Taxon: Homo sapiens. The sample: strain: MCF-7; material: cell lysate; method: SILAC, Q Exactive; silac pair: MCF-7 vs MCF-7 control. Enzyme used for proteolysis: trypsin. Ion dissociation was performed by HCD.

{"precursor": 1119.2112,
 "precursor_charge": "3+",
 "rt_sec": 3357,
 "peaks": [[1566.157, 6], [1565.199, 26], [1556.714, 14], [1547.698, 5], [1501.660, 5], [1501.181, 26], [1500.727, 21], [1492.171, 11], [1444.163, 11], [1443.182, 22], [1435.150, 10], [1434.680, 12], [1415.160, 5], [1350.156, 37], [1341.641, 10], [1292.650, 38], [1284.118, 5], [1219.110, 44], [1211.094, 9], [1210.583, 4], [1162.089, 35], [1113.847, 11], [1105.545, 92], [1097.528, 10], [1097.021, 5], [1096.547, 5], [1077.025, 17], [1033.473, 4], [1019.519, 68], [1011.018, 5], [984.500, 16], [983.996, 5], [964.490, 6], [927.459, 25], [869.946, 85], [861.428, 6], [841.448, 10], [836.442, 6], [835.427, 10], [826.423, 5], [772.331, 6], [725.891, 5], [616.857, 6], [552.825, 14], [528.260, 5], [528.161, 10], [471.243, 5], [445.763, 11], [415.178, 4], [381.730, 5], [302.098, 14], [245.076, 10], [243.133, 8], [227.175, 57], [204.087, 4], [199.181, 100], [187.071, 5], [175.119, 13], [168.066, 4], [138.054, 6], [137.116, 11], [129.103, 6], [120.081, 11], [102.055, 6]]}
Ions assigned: 102.055 E immonium; 120.081 F immonium; 175.119 y1; 187.071 int. GE; 199.181 a2; 227.175 b2; 243.133 int. LE; 245.076 int. ED; 302.098 int. EDG; 381.730 y6++; 445.763 y7++; 471.243 b4; 528.260 b5; 552.825 y9++; 616.857 y10++; 725.891 y12++; 772.331 b7; 826.423 y14++; 861.428 y15-NH3++; 869.946 y15++; 927.459 y16++; 983.996 y17++; 1011.018 y18-NH3++; 1019.519 y18++; 1077.025 y19++; 1096.547 y20-H2O++; 1097.021 y20-NH3++; 1097.528 y20-NH3++ isotope; 1105.545 y20++; 1162.089 y21++; 1210.583 y22-NH3++; 1211.094 y22-NH3++ isotope; 1219.110 y22++; 1284.118 y23-NH3++; 1292.650 y23++; 1341.641 y24-NH3++; 1350.156 y24++; 1434.680 y26-NH3++; 1443.182 y26++; 1492.171 y27-NH3++; 1556.714 y28-NH3++; 1565.199 y28++
Best hit: LLEDGEDFNLGDALDSSNSMQTIQKTTTRR
P(correct): 99%
Mods: none
Calculated monoisotopic mass: 3354.5998 Da
Precursor mass error: +3.6 ppm
Bond coverage: 20 of 29
Species: Homo sapiens